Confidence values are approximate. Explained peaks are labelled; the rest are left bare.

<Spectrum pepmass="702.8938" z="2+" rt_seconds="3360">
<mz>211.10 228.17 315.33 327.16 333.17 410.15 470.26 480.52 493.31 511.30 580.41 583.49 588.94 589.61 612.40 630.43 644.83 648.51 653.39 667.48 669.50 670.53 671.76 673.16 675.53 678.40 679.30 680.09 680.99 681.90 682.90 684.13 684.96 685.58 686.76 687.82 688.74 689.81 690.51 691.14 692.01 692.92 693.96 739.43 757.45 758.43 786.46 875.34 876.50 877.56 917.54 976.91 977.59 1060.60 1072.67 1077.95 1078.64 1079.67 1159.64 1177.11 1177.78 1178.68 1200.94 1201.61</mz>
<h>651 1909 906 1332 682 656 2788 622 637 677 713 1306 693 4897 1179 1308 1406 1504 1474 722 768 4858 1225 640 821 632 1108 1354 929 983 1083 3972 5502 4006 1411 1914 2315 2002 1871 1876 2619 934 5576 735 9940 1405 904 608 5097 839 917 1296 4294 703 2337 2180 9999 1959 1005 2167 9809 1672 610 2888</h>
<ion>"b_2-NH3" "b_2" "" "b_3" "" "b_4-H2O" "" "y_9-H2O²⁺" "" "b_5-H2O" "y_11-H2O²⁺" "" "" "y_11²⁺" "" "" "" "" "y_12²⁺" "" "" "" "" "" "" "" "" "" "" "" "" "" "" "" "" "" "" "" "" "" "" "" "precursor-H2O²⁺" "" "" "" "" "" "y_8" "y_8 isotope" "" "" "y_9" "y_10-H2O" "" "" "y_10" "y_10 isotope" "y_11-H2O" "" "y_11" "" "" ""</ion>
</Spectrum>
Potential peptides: {"VQVTTLSSIHEGK[Label:13C(6)]": "99%"}
PTMs: a heavy SILAC label on K13
Molecular formula: C54[13C]6H103N17O21
Intensity explained: 38%
Cleavages seen: 5 of 12
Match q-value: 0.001
Protein: Altered inheritance of mitochondria protein 9, mitochondrial (AIM9, P40053)
Protein positions: 139-151
Species: Saccharomyces cerevisiae
Precursor neutral mass: 1403.773 Da
Order not fixed by the main ion series: L6-K13

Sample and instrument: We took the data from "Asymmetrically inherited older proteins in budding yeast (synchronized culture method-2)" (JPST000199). Species sampled: Saccharomyces cerevisiae. The study seeks yeast proteins whose older copies are preferentially retained by mother cells at division, which may contribute to replicative aging. Virgin G1 cells were grown through one synchronized cycle while newly synthesized proteins were labelled with stable-isotope amino acids; mother and daughter cells were then separated and their proteomes analysed in three datasets, each fractionated. Sample conditions: run type: fraction series; material: daughter cells; time: one synchronized cell cycle from virgin G1 cells; fraction: 16. For digestion, trypsin was used. The instrument in this experiment was LTQ Orbitrap. MS2 resolution: low (0.5 m/z tolerance).